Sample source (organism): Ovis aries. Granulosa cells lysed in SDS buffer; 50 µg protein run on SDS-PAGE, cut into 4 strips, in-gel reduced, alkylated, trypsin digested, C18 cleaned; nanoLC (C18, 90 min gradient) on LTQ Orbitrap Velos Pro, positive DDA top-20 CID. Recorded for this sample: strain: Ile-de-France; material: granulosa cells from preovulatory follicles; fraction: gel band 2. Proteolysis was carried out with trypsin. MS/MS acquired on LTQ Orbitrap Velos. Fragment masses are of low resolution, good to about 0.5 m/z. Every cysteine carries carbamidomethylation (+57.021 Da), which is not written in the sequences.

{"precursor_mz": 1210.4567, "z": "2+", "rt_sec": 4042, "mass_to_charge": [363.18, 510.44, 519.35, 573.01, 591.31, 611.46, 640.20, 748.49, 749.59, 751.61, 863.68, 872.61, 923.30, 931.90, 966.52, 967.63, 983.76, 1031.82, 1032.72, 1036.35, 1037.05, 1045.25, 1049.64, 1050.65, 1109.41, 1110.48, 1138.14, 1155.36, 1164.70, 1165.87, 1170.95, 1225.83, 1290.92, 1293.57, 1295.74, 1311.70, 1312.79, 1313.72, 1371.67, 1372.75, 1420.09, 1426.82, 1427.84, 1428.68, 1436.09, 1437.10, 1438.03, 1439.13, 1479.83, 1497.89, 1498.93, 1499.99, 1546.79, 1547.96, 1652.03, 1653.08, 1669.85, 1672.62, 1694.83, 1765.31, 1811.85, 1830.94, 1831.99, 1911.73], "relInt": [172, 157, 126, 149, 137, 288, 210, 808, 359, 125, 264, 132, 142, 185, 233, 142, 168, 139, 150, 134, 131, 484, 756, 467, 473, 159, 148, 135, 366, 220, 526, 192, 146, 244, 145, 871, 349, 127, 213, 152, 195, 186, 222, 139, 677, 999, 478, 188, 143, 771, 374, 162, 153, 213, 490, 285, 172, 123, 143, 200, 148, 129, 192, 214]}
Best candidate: SEDGSDCGDADFDWDHTFSTR
Estimated confidence: very high
Mass error: +2.4 ppm
Bond coverage: 12 of 20
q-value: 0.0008
Residues the ladder does not order: S1-D3, G4-D6, G8-D9, F18-R21
Fragment matches: 510.44 [y4]; 611.46 [y5]; 748.49 [y6]; 863.68 [y7]; 1049.64 [y8]; 1164.70 [y9]; 1311.70 [y10]; 1426.82 [y11]; 1497.89 [y12]; 1669.85 [y14]; 1045.25 [y18^2]; 591.31 [b6]; 923.30 [b9]; 1109.41 [b11]; 1371.67 [b13]; 1672.62 [b15]; 1479.83 [y12-H2O]; 1811.85 [y15-H2O]; 749.59 [y6 iso1]; 1050.65 [y8 iso1]; 1110.48 [b11 iso1]; 1165.87 [y9 iso1]; 1312.79 [y10 iso1]; 1372.75 [b13 iso1]; 1498.93 [y12 iso1]